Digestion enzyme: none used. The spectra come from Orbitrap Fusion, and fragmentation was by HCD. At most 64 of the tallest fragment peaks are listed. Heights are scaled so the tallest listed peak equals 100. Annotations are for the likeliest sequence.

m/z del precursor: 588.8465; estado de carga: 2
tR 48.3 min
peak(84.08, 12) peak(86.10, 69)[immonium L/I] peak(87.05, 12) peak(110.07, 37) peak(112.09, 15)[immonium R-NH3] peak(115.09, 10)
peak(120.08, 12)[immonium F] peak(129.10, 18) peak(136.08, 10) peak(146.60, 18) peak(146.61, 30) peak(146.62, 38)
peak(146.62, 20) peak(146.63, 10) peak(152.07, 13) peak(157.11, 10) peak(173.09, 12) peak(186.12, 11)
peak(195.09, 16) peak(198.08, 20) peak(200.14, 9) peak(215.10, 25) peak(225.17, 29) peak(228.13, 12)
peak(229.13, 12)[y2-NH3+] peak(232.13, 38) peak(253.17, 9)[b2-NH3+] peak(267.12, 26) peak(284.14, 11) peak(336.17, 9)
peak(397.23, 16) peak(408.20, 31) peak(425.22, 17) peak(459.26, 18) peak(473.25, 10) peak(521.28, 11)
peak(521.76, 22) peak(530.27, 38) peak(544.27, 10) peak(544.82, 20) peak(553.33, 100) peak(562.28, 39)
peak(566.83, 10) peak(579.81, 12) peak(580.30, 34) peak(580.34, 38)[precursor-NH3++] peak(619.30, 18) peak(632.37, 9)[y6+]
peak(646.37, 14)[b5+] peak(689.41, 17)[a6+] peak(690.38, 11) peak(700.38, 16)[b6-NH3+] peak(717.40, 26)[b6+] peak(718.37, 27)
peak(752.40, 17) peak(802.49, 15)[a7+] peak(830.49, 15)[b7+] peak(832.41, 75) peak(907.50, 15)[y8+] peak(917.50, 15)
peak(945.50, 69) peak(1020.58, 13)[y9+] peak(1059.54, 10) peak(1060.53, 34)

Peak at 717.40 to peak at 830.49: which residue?
They sit 113.09 apart, and that matches leucine or isoleucine (L/I) (residue mass 113.08).

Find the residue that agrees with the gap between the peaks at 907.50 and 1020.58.
Difference 113.08, in line with leucine or isoleucine (L/I) (residue mass 113.08).

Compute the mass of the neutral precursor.
Subtract 1.00728 from the m/z and multiply the result by 2: 1175.678 Da.

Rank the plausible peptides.
RLFQTAITRA [secure]

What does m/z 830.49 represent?
The ion at m/z 830.49 is b7+, corresponding to the first 7 residues (RLFQTAI), charge 1+.